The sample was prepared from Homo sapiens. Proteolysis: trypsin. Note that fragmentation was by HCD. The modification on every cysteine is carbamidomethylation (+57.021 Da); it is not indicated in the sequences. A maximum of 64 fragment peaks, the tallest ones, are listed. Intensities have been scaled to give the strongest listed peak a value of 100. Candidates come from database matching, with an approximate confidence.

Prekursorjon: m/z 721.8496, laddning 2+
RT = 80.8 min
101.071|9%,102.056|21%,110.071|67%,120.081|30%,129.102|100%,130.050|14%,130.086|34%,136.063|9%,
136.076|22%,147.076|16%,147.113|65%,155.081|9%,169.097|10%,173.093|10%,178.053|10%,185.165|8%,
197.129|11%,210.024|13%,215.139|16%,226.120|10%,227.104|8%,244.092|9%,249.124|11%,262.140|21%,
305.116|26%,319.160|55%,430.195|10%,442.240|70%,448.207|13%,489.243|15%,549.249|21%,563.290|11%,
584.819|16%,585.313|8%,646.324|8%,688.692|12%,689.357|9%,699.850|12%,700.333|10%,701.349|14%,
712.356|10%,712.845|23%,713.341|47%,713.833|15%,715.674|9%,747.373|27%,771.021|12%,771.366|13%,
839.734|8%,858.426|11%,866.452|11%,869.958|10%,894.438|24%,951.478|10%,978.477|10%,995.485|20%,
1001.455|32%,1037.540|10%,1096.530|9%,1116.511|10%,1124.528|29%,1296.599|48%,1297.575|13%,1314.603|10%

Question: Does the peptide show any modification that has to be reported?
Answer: Negative.

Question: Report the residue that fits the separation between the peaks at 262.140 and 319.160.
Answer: The step is 57.020; glycine (G) has residue mass 57.021 and matches it.

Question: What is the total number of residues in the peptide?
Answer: Its length is 13 residues.

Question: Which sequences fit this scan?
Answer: RAVDGFTFTEGDK (confidence 0.99)

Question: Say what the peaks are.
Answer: 129.102 y1-H2O, 442.240 b4, 147.113 y1, 319.160 y3, 1296.599 b12, 713.341 prec-NH3²⁺, 130.086 y1-NH3, 1001.455 y9, 120.081 immonium F, 1124.528 b10, 747.373 b7, 894.438 b8, 712.845 prec-H2O²⁺, 262.140 y2, 102.056 immonium E, 549.249 y5, 995.485 b9, 489.243 b9-H2O²⁺, 448.207 y4, 866.452 a8, 249.124 internal FT, 978.477 b9-NH3, 430.195 y4-H2O, 646.324 b6

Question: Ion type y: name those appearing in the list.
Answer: y1, y2, y3, y4, y5 and y9.

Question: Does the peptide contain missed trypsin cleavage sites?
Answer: 1 missed, following R1.